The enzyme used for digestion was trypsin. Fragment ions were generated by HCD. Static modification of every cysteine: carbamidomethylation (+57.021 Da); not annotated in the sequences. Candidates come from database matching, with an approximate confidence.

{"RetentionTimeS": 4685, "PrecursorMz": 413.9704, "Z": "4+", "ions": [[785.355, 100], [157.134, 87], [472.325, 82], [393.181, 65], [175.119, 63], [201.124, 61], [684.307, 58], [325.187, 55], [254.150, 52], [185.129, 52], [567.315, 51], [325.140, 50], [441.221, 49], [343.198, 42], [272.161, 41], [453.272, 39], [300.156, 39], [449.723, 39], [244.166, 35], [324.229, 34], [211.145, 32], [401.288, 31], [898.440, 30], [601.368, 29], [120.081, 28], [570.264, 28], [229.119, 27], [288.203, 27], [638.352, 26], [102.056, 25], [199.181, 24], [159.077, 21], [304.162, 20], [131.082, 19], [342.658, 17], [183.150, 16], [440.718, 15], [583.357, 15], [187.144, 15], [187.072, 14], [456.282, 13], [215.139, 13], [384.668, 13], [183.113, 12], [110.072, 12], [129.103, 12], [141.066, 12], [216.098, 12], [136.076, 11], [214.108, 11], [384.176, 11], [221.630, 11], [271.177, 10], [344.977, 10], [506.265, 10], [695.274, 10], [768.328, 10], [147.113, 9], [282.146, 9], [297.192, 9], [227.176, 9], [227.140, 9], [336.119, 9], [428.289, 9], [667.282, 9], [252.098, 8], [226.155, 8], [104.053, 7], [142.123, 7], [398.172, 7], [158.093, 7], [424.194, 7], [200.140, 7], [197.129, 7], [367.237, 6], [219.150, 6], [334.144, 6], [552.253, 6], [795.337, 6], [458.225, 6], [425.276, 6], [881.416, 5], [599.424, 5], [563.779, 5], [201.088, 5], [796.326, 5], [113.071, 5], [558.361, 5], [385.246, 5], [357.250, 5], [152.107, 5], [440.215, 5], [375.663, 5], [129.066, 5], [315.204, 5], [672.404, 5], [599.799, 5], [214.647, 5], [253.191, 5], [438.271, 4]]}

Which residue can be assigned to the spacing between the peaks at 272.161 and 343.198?
Taking the difference yields 71.037, in agreement with alanine (A), residue mass 71.037.

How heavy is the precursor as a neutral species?
Take the m/z, subtract 1.00728, multiply what remains by 4, and you get 1651.852 Da.

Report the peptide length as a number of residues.
The peptide is 15 residues long.

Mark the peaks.
ion	m/z
y1	175.119
y2	304.162
y3	441.221
y4	570.264
y5	684.307
y5++	342.658
y6	785.355
y6++	393.181
y7	898.440
y7++	449.723
y8++	506.265
y9++	563.779
b2	185.129
b3	272.161
b4	343.198
b5	456.282
y1-NH3	158.093
y3-NH3	424.194
y4-H2O	552.253
y5-NH3	667.282
y5-NH3++	334.144
y6-NH3	768.328
y6-H2O++	384.176
y6-NH3++	384.668
y7-NH3	881.416
y7-H2O++	440.718
b3-H2O	254.150
b4-H2O	325.187
b5-H2O	438.271
a2	157.134
a3	244.166
a4	315.204
a5	428.289
internal-SA-CO	131.082
internal-SA-H2O	141.066
internal-SA	159.077
internal-LS-H2O	183.113
internal-AD	187.072
internal-LT-CO	187.144
internal-LT-H2O	197.129
internal-LL-CO	199.181
internal-LS	201.124
internal-LT	215.139
internal-TN	216.098
internal-LL	227.176
internal-DL	229.119
internal-IAD	300.156
internal-LSAI	385.246
internal-LTNE	458.225
imm(E)	102.056
imm(H)	110.072

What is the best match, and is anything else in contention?
ALSAIADLLTNEHER 0.99

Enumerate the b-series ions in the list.
b2, b3, b4 and b5.

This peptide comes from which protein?
Catenin delta-1 (CTNND1, O60716), residues 711 to 725.

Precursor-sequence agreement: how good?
-0.3 ppm, based on a calculated m/z of 413.9705.